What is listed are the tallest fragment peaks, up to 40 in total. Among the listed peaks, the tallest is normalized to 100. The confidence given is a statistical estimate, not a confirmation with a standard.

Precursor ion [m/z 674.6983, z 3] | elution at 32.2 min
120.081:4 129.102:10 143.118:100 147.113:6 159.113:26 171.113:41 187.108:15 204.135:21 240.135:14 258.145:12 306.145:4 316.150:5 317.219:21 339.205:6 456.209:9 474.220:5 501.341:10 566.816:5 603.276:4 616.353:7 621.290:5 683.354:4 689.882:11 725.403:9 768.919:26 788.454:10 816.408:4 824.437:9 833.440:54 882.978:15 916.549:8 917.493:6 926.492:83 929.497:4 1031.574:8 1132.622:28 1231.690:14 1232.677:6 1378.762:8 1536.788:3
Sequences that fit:
1) AVSVESAFVTDKTADAILGK [confident]
Modifications: none
Molecular formula: C89H148N22O31
Error: +2.5 ppm
Intensity explained: 93%
Bonds covered: 15 of 19
Source protein: Large ribosomal subunit protein uL10 (rpl10, Q6M0L1)
Position in protein: 257-276
Taxon: Methanococcus maripaludis
Neutral mass: 2021.073 Da
Residues the ladder does not order: A1-V2, T13-D15, A16-I17
Assignments:
ion	m/z
y1	147.113
y2	204.135
y3	317.219
y3(2+)	159.113
y5	501.341
y8	788.454
y9	916.549
y10	1031.574
y11	1132.622
y11(2+)	566.816
y12	1231.690
y12(2+)	616.353
y13	1378.762
y13(2+)	689.882
y14(2+)	725.403
y15(2+)	768.919
y16(2+)	833.440
y17(2+)	882.978
y18(2+)	926.492
b2	171.113
b3	258.145
y1-18	129.102
y2-17	187.108
y16-18(2+)	824.437
y18-18(2+)	917.493
b3-18	240.135
b4-18	339.205
a2	143.118
int SAF	306.145
int SVE	316.150
immonium F	120.081

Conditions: Species in the dataset: Nitratidesulfovibrio vulgaris str. Hildenborough and Methanococcus maripaludis S2. Enzyme used for proteolysis: trypsin. Spectra were recorded on Orbitrap Exploris 480 using HCD fragmentation.